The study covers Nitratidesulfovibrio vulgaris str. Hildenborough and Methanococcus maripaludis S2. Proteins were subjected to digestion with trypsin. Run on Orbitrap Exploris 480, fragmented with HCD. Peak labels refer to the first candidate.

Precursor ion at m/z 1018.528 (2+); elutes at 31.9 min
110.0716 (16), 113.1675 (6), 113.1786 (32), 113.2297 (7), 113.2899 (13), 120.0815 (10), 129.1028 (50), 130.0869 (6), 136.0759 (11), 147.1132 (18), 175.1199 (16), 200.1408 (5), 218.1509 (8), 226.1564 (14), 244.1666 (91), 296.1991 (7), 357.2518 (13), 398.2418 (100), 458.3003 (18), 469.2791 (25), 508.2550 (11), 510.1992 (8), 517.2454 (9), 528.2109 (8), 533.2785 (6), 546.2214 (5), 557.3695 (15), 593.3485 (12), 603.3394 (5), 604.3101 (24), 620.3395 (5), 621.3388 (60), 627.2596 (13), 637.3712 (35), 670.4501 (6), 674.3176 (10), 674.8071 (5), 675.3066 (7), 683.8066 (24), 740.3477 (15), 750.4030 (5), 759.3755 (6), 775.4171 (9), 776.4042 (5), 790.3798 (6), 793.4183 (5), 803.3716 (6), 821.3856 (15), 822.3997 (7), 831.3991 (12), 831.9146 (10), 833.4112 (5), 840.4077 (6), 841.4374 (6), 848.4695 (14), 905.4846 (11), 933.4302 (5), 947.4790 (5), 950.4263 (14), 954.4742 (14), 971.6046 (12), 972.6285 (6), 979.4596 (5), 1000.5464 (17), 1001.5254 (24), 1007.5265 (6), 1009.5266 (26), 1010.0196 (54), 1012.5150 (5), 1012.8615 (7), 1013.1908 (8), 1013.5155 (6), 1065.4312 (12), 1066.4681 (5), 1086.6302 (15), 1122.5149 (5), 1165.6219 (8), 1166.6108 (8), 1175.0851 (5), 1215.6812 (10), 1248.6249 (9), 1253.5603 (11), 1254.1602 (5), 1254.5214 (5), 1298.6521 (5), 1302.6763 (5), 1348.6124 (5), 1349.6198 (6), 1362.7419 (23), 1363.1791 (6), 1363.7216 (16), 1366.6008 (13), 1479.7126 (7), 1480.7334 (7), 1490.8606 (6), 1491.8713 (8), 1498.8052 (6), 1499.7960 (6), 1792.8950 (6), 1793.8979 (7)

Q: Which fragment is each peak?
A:
ion	m/z
F immonium	120.08
y1-H2O	129.10
y1-NH3	130.09
y1	147.11
y2-H2O	226.16
y2	244.17
y3	357.25
y4	458.30
b6-H2O	528.21
b6	546.22
y5	557.37
b12(2+)	627.26
y6	670.45
b7	674.32
b13-H2O(2+)	674.81
b13-H2O(2+) isotope	675.31
b13(2+)	683.81
b14(2+)	740.35
b8-H2O	803.37
b8	821.39
b16-H2O(2+)	831.40
b16(2+)	840.41
b9	950.43
y9	971.60
p-H2O(2+)	1009.53
p-NH3(2+)	1010.02
y10	1086.63
y11	1215.68
y12	1362.74
b13	1366.60
b17	1792.90
b17 isotope	1793.90

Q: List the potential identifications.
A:
#1 EGNSSAKFEN(+0.98)GMLIVTLPK: almost certain